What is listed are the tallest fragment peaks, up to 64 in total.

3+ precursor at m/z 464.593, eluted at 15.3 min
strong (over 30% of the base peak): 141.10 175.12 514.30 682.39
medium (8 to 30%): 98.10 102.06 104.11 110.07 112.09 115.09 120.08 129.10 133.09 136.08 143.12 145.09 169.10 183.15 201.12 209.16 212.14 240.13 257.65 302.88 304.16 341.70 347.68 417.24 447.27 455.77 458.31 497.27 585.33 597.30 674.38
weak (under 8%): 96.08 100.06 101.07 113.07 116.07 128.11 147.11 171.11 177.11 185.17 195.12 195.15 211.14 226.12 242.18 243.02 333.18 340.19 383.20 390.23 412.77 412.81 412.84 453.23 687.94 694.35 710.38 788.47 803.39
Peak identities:
175.12	y1 +R
304.16	y2 +E
417.24	y3 +I
514.30	y4 +P
257.65	y4++
585.33	y5 +A
682.39	y6 +P
341.70	y6++
240.13	b2 +(+26)-VN
597.30	b5 +NKD
710.38	b6 +L
497.27	y4-NH3
333.18	y6-NH3++
98.10	a1
212.14	a2
141.10	PA-CO internal
169.10	PA internal
183.15	LP-CO internal
211.14	LP internal
340.19	PIE internal
102.06	imm. E
112.09	imm. R-NH3
Possible sequences:
  (+26)-VNNKDLPAPIER (85%)
Modified residues: an acetaldehyde adduct on the N-terminus; Calculated monoisotopic mass: 1390.7569 Da; Matched intensity: 51%; Cleavages seen: 8 of 11; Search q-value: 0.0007; Observed mass: 1390.757 Da

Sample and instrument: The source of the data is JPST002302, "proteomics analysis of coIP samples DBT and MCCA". organism=Mus musculus. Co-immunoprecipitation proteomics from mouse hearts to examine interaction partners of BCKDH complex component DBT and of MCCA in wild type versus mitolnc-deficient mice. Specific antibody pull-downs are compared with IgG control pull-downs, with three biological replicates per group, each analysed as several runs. The sample: genotype: wild type; treatment: IgG control pull-down. Digested with trypsin. For these measurements the instrument was Q Exactive and fragmentation was done by HCD.